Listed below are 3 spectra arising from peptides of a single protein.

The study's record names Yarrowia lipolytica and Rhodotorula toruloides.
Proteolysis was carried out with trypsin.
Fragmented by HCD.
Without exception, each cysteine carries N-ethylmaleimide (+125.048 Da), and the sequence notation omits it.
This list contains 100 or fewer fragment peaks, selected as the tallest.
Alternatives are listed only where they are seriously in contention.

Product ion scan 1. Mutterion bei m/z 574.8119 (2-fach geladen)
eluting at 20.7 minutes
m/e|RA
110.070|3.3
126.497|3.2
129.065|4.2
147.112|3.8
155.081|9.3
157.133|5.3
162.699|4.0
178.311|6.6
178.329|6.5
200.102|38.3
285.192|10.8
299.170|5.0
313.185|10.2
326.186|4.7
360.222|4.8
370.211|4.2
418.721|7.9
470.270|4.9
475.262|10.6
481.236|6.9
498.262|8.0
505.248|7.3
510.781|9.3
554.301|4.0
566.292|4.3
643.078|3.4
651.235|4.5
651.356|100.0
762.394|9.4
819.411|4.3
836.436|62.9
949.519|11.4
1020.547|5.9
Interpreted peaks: {"651.356": "y7", "836.436": "y9", "200.102": "b3", "949.519": "y10", "285.192": "a4", "475.262": "y10²⁺", "313.185": "b4", "762.394": "y8-NH3", "155.081": "int PG", "510.781": "y11²⁺", "498.262": "b6", "418.721": "y9²⁺", "505.248": "int PGHAAA", "481.236": "b6-NH3", "1020.547": "y11", "299.170": "int LGQ", "470.270": "a6", "360.222": "y4", "326.186": "y7²⁺", "566.292": "p-NH3²⁺", "819.411": "y9-NH3", "370.211": "b5", "129.065": "b2", "554.301": "y6", "147.112": "y1", "110.070": "Imm-H"}
Proposed peptide: GAALGQPGHAAAK
Assignment confidence: 0.99

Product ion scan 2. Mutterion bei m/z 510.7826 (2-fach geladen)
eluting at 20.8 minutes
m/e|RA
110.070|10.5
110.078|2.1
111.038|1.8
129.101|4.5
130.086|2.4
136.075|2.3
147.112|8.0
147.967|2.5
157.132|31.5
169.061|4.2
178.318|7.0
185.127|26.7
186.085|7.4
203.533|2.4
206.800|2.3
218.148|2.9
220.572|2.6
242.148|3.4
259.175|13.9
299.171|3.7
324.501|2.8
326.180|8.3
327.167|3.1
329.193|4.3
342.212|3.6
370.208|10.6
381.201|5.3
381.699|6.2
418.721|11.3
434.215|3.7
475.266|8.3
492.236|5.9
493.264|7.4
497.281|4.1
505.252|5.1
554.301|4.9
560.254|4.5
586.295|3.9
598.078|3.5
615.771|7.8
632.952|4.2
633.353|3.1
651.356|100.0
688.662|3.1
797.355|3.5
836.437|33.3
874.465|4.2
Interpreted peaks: {"651.356": "y7", "836.437": "y9", "157.132": "a2", "185.127": "b2", "418.721": "y9²⁺", "370.208": "b4", "110.070": "Imm-H", "326.180": "y7²⁺", "475.266": "y10²⁺", "147.112": "y1", "186.085": "int GQ", "381.699": "y8-NH3²⁺", "505.252": "int PGHAAA", "554.301": "y6", "129.101": "y1-H2O", "497.281": "y5", "434.215": "int PGHAA", "299.171": "int LGQ", "342.212": "y4-H2O", "242.148": "b3", "218.148": "y2", "130.086": "y1-NH3"}
Proposed peptide: ALGQPGHAAAK
Assignment confidence: 0.99

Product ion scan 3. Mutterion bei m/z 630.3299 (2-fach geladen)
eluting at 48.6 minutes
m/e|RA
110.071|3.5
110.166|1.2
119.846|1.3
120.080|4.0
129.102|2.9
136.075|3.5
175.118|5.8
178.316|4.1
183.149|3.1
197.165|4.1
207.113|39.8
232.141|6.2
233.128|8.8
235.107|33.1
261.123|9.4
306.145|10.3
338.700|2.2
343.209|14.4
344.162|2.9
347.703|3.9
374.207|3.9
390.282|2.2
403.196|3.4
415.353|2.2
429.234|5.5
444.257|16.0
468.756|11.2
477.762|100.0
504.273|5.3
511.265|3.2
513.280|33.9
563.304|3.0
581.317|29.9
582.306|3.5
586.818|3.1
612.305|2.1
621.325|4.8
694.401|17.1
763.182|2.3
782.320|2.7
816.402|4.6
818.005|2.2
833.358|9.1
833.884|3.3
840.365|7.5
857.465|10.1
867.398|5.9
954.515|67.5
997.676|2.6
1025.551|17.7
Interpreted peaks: {"477.762": "y8²⁺", "954.515": "y8", "207.113": "a2", "513.280": "y9²⁺", "235.107": "b2", "581.317": "y5", "1025.551": "y9", "694.401": "y6", "444.257": "y4", "343.209": "y3", "468.756": "y8-H2O²⁺", "306.145": "b3", "857.465": "y7", "261.123": "int PY", "233.128": "int PY-CO", "175.118": "y1", "429.234": "y7²⁺", "504.273": "y9-H2O²⁺", "621.325": "p-H2O²⁺", "816.402": "b7", "120.080": "Imm-F", "347.703": "y6²⁺", "374.207": "int PYL", "136.075": "Imm-Y", "110.071": "Imm-H", "403.196": "b4", "511.265": "int PYLH", "586.818": "y10²⁺", "563.304": "y5-H2O", "338.700": "y6-H2O²⁺"}
Proposed peptide: SFAPYLHTPAR
Assignment confidence: 0.99

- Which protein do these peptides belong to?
  HECT-type E3 ubiquitin transferase (FGENESH: predicted gene_6.181, A0A0K3CEP6, Rhodotorula toruloides).